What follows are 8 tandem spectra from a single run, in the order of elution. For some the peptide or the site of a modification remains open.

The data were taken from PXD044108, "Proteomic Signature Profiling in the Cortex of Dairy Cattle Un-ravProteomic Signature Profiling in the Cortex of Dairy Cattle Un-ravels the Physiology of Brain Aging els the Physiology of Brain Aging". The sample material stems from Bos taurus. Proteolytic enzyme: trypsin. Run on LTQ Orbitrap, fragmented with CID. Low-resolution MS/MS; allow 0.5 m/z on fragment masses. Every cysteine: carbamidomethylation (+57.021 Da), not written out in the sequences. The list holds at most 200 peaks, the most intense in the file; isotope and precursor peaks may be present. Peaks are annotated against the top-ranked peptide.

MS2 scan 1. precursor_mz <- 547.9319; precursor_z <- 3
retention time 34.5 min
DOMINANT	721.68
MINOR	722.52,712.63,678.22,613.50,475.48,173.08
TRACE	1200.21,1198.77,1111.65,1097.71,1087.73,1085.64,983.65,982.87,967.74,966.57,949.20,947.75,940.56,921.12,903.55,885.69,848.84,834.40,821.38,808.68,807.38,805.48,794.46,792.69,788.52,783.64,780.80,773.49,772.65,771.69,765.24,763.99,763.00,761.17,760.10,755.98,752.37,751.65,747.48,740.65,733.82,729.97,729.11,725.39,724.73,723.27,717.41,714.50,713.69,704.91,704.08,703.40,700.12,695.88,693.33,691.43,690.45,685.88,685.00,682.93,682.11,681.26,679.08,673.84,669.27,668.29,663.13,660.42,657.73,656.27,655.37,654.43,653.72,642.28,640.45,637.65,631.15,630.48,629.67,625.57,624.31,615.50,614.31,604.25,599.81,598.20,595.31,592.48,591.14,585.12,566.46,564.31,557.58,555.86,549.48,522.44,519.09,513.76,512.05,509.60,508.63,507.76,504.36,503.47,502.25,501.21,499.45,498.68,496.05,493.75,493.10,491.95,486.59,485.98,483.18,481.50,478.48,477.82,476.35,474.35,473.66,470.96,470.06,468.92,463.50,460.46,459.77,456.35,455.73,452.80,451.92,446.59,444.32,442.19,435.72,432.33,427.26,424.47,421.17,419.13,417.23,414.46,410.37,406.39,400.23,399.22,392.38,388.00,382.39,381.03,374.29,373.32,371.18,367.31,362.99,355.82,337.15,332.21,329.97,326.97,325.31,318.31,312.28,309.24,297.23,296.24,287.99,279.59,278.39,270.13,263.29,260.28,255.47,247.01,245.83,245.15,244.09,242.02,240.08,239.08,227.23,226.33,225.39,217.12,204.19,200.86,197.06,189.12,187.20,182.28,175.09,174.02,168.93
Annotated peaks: y9²⁺ (491.95); y11²⁺ (585.12); y12²⁺ (613.50); y13²⁺ (678.22); y14²⁺ (721.68); y14³⁺ (481.50); b2 (200.86); a2 (173.08); y14-H2O²⁺ or y14-NH3²⁺ (712.63)
Likeliest peptide: SLSEGADEKAN(deam)GTHPK
P(correct): 0.80

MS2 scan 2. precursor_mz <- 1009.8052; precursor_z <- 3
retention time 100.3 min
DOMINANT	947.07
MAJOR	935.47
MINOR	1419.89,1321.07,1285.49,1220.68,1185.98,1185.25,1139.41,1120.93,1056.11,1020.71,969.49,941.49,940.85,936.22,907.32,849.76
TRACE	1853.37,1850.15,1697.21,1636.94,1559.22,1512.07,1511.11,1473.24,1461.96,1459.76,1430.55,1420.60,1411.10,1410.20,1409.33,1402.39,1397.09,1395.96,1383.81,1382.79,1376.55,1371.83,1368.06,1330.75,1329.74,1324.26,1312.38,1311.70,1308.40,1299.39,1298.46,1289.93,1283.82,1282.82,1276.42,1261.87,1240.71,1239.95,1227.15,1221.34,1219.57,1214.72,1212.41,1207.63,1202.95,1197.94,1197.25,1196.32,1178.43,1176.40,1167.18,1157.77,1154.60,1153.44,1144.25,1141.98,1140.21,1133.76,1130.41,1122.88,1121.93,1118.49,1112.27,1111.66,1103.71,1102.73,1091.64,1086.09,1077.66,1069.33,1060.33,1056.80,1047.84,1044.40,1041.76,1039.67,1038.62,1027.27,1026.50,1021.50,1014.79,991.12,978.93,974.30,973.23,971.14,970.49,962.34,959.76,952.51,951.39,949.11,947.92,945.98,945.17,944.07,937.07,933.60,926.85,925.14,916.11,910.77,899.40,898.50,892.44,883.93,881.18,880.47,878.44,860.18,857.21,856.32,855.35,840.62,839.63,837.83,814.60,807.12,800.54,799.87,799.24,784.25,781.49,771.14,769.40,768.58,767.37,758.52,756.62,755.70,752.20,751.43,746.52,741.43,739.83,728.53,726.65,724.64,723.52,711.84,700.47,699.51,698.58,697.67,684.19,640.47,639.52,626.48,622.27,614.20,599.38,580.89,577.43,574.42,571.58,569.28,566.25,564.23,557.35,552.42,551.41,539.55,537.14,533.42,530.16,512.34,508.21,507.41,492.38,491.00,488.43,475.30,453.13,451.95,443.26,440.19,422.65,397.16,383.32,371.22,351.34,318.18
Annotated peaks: y7 (768.58); y10 (1038.62); y11 (1153.44); y12 (1282.82); y15²⁺ (799.24); y16²⁺ (849.76); y17²⁺ (907.32); y18²⁺ (935.47); y20²⁺ (1020.71); y21²⁺ (1056.11); y23²⁺ (1185.25); y24²⁺ (1220.68); y25²⁺ (1285.49); y28²⁺ (1419.89); y28³⁺ (947.07); b12 (1157.77); b13 (1214.72); y16-H2O²⁺ (840.62); y22-H2O²⁺ (1111.66); b10-H2O (969.49); b12-H2O (1139.41); y22²⁺ or b23-H2O²⁺ (1120.93); y7 13C (769.40); b10-H2O 13C (970.49); y10 13C (1039.67); y11 13C (1154.60); y12 13C (1283.82)
Likeliest peptide: STPTAEAEEAGIGDTSNLEDQAAGHVTQAR isolated at M+1
P(correct): 0.55
Alternatives: STPTAEAEEAGIGDTSN(deam)LEDQAAGHVTQAR [0.25]
Deamidation and a 13C precursor both add about 1 Da.

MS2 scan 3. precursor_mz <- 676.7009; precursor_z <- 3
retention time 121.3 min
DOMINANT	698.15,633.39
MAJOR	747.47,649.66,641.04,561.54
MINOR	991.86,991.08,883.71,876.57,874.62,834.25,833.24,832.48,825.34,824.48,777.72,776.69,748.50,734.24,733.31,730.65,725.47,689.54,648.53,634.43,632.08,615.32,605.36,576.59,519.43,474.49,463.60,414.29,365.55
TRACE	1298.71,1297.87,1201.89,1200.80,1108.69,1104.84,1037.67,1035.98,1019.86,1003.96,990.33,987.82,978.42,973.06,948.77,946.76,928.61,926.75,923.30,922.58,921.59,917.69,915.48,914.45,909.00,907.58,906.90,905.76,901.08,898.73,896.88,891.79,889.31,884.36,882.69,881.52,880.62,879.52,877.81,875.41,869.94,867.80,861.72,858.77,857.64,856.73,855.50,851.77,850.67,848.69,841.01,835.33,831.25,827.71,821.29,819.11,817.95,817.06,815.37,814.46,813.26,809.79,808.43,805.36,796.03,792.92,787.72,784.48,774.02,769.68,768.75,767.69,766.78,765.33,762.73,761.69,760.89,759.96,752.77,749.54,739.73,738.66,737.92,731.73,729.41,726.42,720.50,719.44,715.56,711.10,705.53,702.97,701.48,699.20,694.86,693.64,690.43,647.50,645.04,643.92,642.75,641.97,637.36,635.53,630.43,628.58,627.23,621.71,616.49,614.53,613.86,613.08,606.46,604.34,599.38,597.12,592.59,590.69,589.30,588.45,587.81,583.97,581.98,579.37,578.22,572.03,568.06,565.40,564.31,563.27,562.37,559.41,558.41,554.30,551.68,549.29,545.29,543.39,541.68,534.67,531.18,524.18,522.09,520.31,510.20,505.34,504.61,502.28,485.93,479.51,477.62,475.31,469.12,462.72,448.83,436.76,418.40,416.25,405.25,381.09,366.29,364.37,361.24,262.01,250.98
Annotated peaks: y3 (361.24); y4 (474.49); y5 (561.54); y7 (747.47); y8 (876.57); y11 (1200.80); y12 (1297.87); y12²⁺ (649.66); y13²⁺ (698.15); y14²⁺ (733.31); b3 (364.37); b6 (633.39); b8 (827.71); b10 (1037.67); b10²⁺ (519.43); b12²⁺ (641.04); b14²⁺ (734.24); b16²⁺ (834.25); b17²⁺ (883.71); b12-H2O²⁺ (632.08); a6 (605.36); y4 13C (475.31); b6 13C (634.43); y7 13C (748.50); y11 13C (1201.89); y12 13C (1298.71)
Likeliest peptide: LHLPTAPPPLNEGESLVSR isolated at M+1
P(correct): 0.85
Alternatives: LHLPTAPPPLN(deam)EGESLVSR [0.05]
Deamidation and a 13C precursor both add about 1 Da.
Backbone bonds with an ion: 12 of 18; Species: Bos taurus

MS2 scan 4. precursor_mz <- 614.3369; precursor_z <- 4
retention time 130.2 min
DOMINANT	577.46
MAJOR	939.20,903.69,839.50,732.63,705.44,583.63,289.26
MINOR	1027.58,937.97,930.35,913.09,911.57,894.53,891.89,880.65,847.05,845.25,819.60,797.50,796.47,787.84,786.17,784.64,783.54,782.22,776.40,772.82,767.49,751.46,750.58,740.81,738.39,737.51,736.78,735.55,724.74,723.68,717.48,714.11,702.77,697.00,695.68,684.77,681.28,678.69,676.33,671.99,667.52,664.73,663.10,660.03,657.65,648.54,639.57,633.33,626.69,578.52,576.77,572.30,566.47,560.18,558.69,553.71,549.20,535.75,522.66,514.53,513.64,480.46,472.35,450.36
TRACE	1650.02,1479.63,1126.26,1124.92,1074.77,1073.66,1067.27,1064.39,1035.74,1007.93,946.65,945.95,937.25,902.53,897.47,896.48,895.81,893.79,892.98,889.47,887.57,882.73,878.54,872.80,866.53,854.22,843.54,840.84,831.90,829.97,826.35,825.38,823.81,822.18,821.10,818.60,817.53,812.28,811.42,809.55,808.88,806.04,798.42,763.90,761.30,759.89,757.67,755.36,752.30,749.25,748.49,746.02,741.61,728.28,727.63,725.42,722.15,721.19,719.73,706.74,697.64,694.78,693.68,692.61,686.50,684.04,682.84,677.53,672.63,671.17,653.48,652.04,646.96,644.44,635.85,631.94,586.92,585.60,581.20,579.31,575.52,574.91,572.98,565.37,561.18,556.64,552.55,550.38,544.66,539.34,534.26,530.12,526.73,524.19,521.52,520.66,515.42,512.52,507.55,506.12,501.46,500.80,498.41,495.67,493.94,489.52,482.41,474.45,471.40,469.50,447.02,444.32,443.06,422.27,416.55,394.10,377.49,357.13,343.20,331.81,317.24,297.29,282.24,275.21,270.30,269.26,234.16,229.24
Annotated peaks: y3 (317.24); y4 (480.46); y5 (577.46); y5²⁺ (289.26); y6 (648.54); y7 (705.44); b9 (911.57); b14²⁺ (732.63); b15²⁺ (782.22); b16²⁺ (839.50); b18²⁺ (903.69); b19²⁺ (939.20); b9-NH3 or b18-H2O²⁺ (894.53); y5 13C (578.52)
Likeliest peptide: ATLQEVVGLRPDLAVDAGAPYAAR isolated at M+1
P(correct): 0.99
Backbone bonds with an ion: 9 of 23; Species: Bos taurus

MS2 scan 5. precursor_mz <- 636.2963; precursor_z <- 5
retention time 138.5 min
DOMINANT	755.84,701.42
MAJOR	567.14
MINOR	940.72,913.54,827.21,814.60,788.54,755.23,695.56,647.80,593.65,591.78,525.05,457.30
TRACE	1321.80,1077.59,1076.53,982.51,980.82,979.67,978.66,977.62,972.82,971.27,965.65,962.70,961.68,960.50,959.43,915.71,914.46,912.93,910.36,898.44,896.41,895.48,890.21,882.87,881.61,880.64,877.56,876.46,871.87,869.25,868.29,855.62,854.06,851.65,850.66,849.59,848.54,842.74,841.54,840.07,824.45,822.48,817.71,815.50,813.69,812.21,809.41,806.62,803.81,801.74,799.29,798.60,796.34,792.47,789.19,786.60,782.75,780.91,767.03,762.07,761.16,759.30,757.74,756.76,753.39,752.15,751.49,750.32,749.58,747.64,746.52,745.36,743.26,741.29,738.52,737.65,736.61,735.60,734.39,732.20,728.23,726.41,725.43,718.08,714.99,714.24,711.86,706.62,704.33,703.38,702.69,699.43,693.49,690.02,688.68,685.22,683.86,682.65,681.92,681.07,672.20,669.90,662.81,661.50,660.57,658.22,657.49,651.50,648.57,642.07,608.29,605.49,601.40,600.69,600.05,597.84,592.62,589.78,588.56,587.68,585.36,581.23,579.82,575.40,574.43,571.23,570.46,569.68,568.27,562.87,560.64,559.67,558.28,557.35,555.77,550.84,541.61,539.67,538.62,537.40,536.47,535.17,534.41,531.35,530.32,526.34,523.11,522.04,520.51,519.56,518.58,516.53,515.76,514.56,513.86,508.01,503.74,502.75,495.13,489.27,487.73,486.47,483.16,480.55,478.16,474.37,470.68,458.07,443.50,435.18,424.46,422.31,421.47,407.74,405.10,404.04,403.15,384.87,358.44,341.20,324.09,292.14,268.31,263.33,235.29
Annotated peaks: y5 (530.32); y13²⁺ (714.24); y16³⁺ (593.65); y17³⁺ (647.80); y18³⁺ (701.42); y19³⁺ (755.84); y21³⁺ (827.21); b4 (435.18); b6 (699.43); b7 (814.60); b8 (913.54); b9 (1076.53); b8-H2O (895.48); y5 13C (531.35); b7 13C (815.50); b8-H2O 13C (896.41); b8 13C (914.46); b9 13C (1077.59)
Likeliest peptide: APHETYDVYCYVDHLDGDVFHITAPNK isolated at M+1
P(correct): 0.95
Backbone bonds with an ion: 9 of 26; Species: Bos taurus

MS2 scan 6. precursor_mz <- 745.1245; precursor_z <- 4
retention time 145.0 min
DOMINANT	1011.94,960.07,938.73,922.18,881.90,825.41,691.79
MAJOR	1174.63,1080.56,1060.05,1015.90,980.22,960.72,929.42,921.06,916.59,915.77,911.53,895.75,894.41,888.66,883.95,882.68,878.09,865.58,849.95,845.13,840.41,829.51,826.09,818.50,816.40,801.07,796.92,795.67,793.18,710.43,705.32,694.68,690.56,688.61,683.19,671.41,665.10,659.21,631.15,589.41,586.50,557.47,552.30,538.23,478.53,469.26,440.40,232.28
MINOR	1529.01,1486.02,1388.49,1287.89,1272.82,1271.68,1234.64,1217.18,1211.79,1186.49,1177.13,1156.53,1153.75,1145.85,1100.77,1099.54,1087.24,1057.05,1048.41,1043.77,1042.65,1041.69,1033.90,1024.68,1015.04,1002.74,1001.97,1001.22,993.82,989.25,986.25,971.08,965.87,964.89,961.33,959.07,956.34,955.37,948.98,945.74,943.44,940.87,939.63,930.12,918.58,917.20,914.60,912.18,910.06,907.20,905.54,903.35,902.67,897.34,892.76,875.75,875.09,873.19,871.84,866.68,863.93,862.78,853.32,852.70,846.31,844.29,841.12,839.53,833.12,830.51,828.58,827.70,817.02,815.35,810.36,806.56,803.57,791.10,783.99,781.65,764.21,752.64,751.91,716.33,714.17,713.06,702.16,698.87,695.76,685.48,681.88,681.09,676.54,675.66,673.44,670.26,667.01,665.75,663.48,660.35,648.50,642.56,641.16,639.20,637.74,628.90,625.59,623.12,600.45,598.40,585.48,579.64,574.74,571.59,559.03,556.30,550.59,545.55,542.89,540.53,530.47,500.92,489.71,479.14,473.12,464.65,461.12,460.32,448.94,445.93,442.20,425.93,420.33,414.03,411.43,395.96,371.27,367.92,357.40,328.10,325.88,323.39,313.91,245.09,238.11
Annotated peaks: y2 (232.28); y4 (460.32); y5 (589.41); y7 (865.58); y10 (1174.63); y12²⁺ (694.68); y13²⁺ (751.91); y14²⁺ (825.41); y15²⁺ (881.90); y16²⁺ (938.73); y17²⁺ (1011.94); y23³⁺ (922.18); b5 (557.47); b6 (671.41); b7 (818.50); b11²⁺ (665.10); b14²⁺ (853.32); b15²⁺ (902.67); b16²⁺ (960.07); y7 13C (866.68)
Likeliest peptide: VDDKVNFHFILFN(deam)NVDGHLYELDGR
P(correct): 0.60
Alternatives: VDDKVNFHFILFNN(deam)VDGHLYELDGR [0.35]
Same sequence; the site is what is uncertain.
Species: Bos taurus

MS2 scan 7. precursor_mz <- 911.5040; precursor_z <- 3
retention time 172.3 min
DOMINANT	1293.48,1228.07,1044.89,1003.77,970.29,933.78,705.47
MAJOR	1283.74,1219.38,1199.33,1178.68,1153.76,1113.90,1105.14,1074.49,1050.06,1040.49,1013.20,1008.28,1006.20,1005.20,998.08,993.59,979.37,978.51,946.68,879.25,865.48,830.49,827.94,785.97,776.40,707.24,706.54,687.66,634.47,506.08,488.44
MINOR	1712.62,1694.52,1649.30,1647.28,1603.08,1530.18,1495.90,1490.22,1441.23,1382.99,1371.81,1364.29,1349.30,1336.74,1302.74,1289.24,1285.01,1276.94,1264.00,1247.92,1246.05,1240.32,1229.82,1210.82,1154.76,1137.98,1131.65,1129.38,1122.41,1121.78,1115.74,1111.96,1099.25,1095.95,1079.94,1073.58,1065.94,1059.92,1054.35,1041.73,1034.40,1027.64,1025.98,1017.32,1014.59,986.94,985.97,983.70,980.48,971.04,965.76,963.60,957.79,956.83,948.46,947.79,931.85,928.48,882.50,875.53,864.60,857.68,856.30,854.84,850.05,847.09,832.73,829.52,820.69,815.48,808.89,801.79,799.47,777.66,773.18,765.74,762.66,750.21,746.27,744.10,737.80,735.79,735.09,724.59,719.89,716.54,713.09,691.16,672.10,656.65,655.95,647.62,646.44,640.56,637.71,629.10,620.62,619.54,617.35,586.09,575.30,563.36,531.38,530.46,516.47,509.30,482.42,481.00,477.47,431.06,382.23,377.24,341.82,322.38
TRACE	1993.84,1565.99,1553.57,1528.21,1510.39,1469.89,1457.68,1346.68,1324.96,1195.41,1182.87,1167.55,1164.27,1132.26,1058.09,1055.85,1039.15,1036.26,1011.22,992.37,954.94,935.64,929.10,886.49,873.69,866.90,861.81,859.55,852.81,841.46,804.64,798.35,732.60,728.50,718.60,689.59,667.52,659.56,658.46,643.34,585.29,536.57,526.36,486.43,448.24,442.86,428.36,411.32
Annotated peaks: y3 (377.24); y5 (634.47); y6 (705.47); y7 (776.40); y9 (946.68); y10 (1003.77); y16²⁺ (830.49); y22²⁺ (1079.94); y23²⁺ (1129.38); y24²⁺ (1210.82); y26²⁺ (1302.74); b6 (646.44); b11 (1073.58); b13 (1283.74); b15 (1469.89); b15²⁺ (735.79); b21²⁺ (1014.59); b22²⁺ (1050.06); b23²⁺ (1113.90); b24²⁺ (1178.68); b25²⁺ (1228.07); y4-H2O (488.44); b12-NH3 (1153.76); b20-H2O²⁺ (970.29); b25-H2O²⁺ (1219.38); y6 13C (706.54); y9 13C (947.79); b12-NH3 13C (1154.76)
Likeliest peptide: KLAYVAAGDLAPIN(deam)AFIGGLAAQEVMK
P(correct): 0.85
Backbone bonds with an ion: 16 of 26; Species: Bos taurus

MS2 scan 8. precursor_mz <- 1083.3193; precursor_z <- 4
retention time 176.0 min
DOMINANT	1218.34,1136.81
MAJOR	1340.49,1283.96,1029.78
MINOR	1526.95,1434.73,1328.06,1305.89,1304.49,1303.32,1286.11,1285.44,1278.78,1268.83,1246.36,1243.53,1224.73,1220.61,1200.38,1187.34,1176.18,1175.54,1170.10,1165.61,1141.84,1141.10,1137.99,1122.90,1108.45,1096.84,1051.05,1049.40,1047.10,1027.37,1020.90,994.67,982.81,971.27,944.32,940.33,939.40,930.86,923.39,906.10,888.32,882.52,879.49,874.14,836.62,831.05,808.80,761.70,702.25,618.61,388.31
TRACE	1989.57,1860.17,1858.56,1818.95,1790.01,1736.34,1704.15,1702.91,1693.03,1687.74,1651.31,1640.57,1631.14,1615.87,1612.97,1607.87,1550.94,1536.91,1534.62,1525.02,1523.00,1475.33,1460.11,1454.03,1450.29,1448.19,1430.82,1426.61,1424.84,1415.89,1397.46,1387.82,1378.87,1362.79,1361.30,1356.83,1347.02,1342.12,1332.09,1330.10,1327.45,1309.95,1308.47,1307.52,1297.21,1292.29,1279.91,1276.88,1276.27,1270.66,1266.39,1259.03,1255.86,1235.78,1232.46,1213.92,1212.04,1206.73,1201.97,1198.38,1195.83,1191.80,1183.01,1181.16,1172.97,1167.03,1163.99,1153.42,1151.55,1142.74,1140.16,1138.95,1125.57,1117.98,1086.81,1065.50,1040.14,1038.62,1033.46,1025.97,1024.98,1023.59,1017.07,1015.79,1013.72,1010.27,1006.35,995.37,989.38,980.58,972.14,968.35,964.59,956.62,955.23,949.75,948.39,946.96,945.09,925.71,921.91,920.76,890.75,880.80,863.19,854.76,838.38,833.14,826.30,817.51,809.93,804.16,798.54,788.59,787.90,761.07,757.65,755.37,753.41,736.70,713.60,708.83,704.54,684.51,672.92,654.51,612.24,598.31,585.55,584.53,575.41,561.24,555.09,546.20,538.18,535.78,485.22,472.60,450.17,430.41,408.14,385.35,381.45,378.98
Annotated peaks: y21²⁺ (1136.81); y22²⁺ (1218.34); y23²⁺ (1283.96); y24²⁺ (1340.49); b11 (1165.61); b12 (1278.78); b14²⁺ (761.70); b18²⁺ (1029.78); b12 13C (1279.91)
Likeliest peptide: SAIRDNNPVVVLENELMYGVPFELPSEAQSKDFLIPIGK isolated at M+1
P(correct): 0.45
Alternatives: SAIRDNNPVVVLENELMYGVPFELPSEAQ(deam)SKDFLIPIGK [0.15]; SAIRDNNPVVVLEN(deam)ELMYGVPFELPSEAQSKDFLIPIGK [0.15]